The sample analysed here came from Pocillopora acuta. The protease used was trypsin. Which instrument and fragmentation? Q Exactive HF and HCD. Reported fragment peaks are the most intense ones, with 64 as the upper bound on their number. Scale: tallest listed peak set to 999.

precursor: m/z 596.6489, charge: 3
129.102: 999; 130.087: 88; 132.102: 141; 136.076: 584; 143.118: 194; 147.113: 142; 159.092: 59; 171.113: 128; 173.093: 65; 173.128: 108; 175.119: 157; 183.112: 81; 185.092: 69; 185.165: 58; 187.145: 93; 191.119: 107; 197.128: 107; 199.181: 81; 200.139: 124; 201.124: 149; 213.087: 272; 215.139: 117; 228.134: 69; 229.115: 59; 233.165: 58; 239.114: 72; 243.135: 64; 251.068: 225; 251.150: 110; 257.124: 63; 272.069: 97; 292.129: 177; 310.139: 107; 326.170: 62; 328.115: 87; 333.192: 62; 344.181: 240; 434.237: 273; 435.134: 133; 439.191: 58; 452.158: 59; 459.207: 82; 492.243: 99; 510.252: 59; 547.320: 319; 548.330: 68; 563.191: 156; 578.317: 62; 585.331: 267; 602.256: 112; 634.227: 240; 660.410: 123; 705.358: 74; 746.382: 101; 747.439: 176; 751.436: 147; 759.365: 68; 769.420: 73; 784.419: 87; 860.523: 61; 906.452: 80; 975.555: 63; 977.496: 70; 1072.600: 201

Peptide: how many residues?
18 residues long.

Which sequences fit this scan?
AANAGAYPPDLSLITSAR (0.99)

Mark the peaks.
imm. Y: 136.076
y1: 175.119
b3-H2O: 239.114
b3: 257.124
int(GAY): 292.129
int(PPD): 310.139
int(PDL): 326.170
y3: 333.192
y4: 434.237
b6-NH3: 439.191
y5: 547.320
y11++: 585.331
b7-NH3: 602.256
y6: 660.410
y7: 747.439
y8: 860.523
y9: 975.555
y10: 1072.600

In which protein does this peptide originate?
Cytochrome c1, heme protein, mitochondrial (pdam_00018807, A0A3M6UD76, Pocillopora damicornis), residues 167 to 184; it is shared, with other genes numbering 1.

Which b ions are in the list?
b3.